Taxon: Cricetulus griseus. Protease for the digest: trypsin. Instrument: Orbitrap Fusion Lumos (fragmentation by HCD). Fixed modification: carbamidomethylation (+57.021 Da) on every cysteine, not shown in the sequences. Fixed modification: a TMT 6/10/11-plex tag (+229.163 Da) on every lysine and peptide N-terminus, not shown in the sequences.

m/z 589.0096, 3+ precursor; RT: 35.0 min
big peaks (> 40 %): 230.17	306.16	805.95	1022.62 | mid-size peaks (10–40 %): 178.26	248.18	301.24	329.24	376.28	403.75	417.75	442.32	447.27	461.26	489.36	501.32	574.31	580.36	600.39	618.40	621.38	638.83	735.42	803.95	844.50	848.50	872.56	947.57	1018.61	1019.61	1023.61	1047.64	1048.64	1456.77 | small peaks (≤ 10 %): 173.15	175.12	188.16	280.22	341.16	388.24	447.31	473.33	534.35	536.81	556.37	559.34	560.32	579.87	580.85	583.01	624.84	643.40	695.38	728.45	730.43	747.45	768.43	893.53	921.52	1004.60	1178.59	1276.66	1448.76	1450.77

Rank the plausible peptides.
- KCSSPEEIK (99%)

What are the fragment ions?
230.17 (tag ion) | 376.28 (y1) | 417.75 (b3²⁺) | 461.26 (b4²⁺) | 489.36 (y2) | 574.31 (b6²⁺) | 583.01 (parent-H2O³⁺) | 600.39 (y3-H2O) | 618.40 (y3) | 638.83 (b7²⁺) | 695.38 (b8²⁺) | 730.43 (b2-NH3) | 844.50 (y5) | 893.53 (a4) | 921.52 (b4) | 1178.59 (y8) | 1276.66 (b7)
Probably mixed in: VINSSAK (2+), giving 442.32 (b2) | 447.31 (y2) | 534.35 (y3) | 556.37 (b3) | 621.38 (y4) | 643.40 (b4) | 735.42 (y5) | 848.50 (y6)